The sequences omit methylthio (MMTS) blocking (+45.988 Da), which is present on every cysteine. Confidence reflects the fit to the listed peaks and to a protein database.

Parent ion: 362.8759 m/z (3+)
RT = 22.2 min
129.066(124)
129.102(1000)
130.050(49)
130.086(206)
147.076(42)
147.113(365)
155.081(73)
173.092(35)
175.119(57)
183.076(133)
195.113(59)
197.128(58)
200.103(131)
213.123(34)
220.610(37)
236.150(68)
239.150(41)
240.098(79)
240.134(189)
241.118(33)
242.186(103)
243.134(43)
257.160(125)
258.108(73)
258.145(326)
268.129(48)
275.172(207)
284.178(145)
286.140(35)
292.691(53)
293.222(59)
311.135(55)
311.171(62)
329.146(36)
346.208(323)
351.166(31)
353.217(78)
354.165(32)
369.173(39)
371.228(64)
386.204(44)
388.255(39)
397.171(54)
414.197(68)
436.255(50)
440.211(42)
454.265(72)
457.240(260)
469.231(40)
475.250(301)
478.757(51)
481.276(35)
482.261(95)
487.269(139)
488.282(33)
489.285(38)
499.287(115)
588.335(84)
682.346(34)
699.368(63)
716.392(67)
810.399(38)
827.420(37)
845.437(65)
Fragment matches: 147.113 [y1]; 275.172 [y2]; 346.208 [y3]; 475.250 [y4]; 588.335 [y5]; 716.392 [y6]; 845.437 [y7]; 487.269 [y8^2]; 242.186 [b2]; 371.228 [b3]; 499.287 [b4]; 129.102 [y1-H2O]; 130.086 [y1-NH3]; 257.160 [y2-H2O]; 258.145 [y2-NH3]; 457.240 [y4-H2O]; 699.368 [y6-NH3]; 827.420 [y7-H2O]; 478.757 [y8-NH3^2]; 353.217 [b3-H2O]; 481.276 [b4-H2O]; 482.261 [b4-NH3]; 200.103 [internal AQ]; 240.098 [internal EQ-H2O]; 243.134 [internal LE]; 258.108 [internal EQ]; 311.135 [internal EAQ-H2O]; 329.146 [internal EAQ]; 386.204 [internal KEQ]
Leading candidate: LKEQLEAQK
Probability: 0.99
Not ruled out: none close
Mods: none
Mass error: -2.0 ppm
Share of listed intensity explained: 69%
Bonds covered: 8 of 8
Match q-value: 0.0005
Precursor neutral mass: 1085.606 Da

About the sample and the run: Sample species: Marchantia polymorpha. For digestion, trypsin was used. MS/MS on Orbitrap Exploris 480, fragmentation by HCD.